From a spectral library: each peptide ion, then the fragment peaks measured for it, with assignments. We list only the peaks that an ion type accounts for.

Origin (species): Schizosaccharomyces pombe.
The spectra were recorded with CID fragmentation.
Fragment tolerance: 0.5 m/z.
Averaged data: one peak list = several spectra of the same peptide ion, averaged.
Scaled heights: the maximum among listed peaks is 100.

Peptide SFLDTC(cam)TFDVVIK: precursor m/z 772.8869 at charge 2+
235.00 12 b2
260.20 12 y2
330.20 7 b3-H2O
348.20 10 b3
359.30 22 y3
458.40 15 y4
463.30 13 b4
564.20 24 b5
573.40 23 y5
647.00 100 y11-H2O++
655.90 56 y11++
706.20 12 b6-H2O
720.40 31 y6
724.30 16 b6
807.40 8 b7-H2O
821.40 47 y7
822.50 11 y7 13C
825.30 7 b7
964.40 10 y8-NH3
972.50 14 b8
973.40 7 b8 13C
981.50 71 y8
982.40 16 y8 13C
1064.40 7 y9-H2O
1082.50 67 y9
1083.50 17 y9 13C
1087.40 12 b9
1186.40 26 b10
1187.50 8 b10 13C
1197.50 83 y10
1198.40 21 y10 13C
1285.40 24 b11
1286.40 12 b11 13C
1292.60 9 y11-H2O
1310.60 29 y11
1311.60 9 y11 13C
Assignment confidence: confident

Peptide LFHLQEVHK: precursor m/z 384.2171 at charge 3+
120.10 6 F immonium
233.30 14 a2
284.30 3 y2
398.30 10 b3
436.90 20 y7-H2O++
445.90 82 y7++
502.70 15 b8++
510.40 73 y8-H2O++
519.40 100 y8++
639.50 2 b5
640.50 4 y5
753.50 6 y6
754.60 3 y6 13C
867.50 2 b7
Assignment confidence: confident

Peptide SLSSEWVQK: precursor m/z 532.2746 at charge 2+
173.10 20 a2
201.10 16 b2
275.20 4 y2
288.20 6 b3
423.40 24 y7-H2O++
432.30 9 y7++
504.20 6 b5
560.20 15 y4
689.30 10 y5
690.30 9 b6
771.40 6 b7-H2O
776.30 18 y6
777.30 5 y6 13C
863.30 100 y7
864.40 26 y7 13C
899.40 4 b8-H2O
917.40 9 b8
Assignment confidence: confident